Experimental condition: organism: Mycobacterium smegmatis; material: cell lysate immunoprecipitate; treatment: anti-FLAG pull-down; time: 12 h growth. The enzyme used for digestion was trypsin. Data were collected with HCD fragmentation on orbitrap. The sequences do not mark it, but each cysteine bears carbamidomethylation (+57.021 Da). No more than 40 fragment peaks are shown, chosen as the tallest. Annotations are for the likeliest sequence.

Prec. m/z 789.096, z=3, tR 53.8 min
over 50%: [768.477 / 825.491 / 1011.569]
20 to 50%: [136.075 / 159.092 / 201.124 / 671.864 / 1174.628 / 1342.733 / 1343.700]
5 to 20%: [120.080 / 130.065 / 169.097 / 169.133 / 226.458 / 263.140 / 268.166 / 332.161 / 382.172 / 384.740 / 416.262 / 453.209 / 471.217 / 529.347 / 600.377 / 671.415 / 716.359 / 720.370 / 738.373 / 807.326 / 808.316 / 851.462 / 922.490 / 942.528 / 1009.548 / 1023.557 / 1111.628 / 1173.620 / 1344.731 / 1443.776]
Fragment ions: y(4) = 416.262, y(5) +L = 529.347, y(6) +A = 600.377, y(7) +A = 671.415, y(8) +P = 768.477, y(8)++ = 384.740, y(9) +G = 825.491, y(10) +W = 1011.569, y(11) +Y = 1174.628, y(13) +PA = 1342.733, y(13)++ = 671.864, y(14) +T = 1443.776, b(6) = 471.217, b(9) +PVA = 738.373, b(10) +I = 851.462, b(11) +A = 922.490, b(12) +T = 1023.557, b(5)-H2O = 382.172, b(6)-H2O = 453.209, b(9)-H2O = 720.370, b(14)-H2O = 1173.620, a(2) = 201.124, internal-AP = 169.097, internal-APV = 268.166, internal-PAY = 332.161, imm Y = 136.075, imm W = 159.092
Suggested sequence: EVGGGAPVAIATPAYWGPAALGALR, 0.99
PTMs: none
Elemental formula: C109H169N29O30
Theoretical neutral mass: 2364.2590 Da
Matched intensity: 79%
Backbone bonds with an ion: 13 of 24
Precursor neutral mass: 2364.266 Da